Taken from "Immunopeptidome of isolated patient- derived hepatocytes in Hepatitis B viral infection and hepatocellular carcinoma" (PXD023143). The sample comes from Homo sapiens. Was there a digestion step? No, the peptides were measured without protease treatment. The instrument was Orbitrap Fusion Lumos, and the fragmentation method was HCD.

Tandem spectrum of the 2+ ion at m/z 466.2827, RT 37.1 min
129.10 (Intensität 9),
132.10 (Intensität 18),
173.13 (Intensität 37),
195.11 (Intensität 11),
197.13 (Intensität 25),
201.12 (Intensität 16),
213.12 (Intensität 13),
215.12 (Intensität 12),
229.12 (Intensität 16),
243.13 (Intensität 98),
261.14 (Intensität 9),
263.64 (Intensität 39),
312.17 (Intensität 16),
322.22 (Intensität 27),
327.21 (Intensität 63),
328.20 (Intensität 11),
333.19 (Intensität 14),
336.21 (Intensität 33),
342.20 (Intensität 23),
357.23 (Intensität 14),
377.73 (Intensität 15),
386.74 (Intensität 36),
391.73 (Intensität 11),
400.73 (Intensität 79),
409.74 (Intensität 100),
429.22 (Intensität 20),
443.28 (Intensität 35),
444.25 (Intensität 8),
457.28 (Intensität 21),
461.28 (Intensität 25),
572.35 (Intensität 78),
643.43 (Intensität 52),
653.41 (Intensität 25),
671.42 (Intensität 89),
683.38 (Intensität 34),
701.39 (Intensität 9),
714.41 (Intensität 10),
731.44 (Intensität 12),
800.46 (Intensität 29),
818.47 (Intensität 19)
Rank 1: SIRSKVEL, almost certain, 99%
Elemental formula: C40H74N12O13 | Precursor error: +1.1 ppm | Organism: Homo sapiens | Stretches of unproven order: S1-I2
Explained peaks:
129.10 (Intensität 9) (none),
132.10 (Intensität 18) (y1),
173.13 (Intensität 37) (a2),
195.11 (Intensität 11) (none),
197.13 (Intensität 25) (none),
201.12 (Intensität 16) (b2),
213.12 (Intensität 13) (none),
215.12 (Intensität 12) (none),
229.12 (Intensität 16) (int VE),
243.13 (Intensität 98) (y2-H2O),
261.14 (Intensität 9) (y2),
263.64 (Intensität 39) (none),
312.17 (Intensität 16) (none),
322.22 (Intensität 27) (none),
327.21 (Intensität 63) (b6-H2O²⁺),
328.20 (Intensität 11) (none),
333.19 (Intensität 14) (none),
336.21 (Intensität 33) (b6²⁺),
342.20 (Intensität 23) (none),
357.23 (Intensität 14) (b3),
377.73 (Intensität 15) (none),
386.74 (Intensität 36) (none),
391.73 (Intensität 11) (b7-H2O²⁺),
400.73 (Intensität 79) (b7²⁺),
409.74 (Intensität 100) (none),
429.22 (Intensität 20) (none),
443.28 (Intensität 35) (none),
444.25 (Intensität 8) (b4),
457.28 (Intensität 21) (p-H2O²⁺),
461.28 (Intensität 25) (none),
572.35 (Intensität 78) (b5),
643.43 (Intensität 52) (a6),
653.41 (Intensität 25) (b6-H2O),
671.42 (Intensität 89) (b6),
683.38 (Intensität 34) (none),
701.39 (Intensität 9) (none),
714.41 (Intensität 10) (y6-NH3),
731.44 (Intensität 12) (y6),
800.46 (Intensität 29) (b7),
818.47 (Intensität 19) (none)